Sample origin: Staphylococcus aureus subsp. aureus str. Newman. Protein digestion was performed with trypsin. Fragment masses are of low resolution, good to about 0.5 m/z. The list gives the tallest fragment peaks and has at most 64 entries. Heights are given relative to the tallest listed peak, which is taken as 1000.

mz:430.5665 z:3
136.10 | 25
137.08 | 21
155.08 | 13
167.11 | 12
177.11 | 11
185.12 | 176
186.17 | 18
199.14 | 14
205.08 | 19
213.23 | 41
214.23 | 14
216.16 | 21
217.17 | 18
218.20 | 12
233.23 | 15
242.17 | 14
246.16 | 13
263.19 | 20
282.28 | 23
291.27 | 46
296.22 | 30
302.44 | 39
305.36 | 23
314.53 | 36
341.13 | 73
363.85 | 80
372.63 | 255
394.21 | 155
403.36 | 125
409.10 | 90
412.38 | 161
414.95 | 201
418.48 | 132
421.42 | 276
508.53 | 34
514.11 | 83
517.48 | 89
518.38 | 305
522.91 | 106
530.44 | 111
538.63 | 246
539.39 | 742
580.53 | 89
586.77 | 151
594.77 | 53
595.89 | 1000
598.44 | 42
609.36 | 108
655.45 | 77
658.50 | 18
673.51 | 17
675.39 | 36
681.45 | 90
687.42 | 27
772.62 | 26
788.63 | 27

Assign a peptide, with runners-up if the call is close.
#1 VLR[Label:13C(6)15N(4)]ETYDTFK[Label:13C(6)15N(2)] | 99%

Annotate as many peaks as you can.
[(136.10, "Y immonium"), (185.12, "a2+"), (213.23, "b2+"), (302.44, "y2+"), (305.36, "b5++"), (341.13, "y5++"), (403.36, "y3+"), (508.53, "b4+"), (518.38, "y4+"), (530.44, "y8-H2O++"), (539.39, "y8++"), (595.89, "y9++"), (609.36, "b5+"), (681.45, "y5+"), (772.62, "b6+")]

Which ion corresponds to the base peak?
mz=595.89; ion=y9++; description=the last 9 residues (LRETYDTFK), charge 2+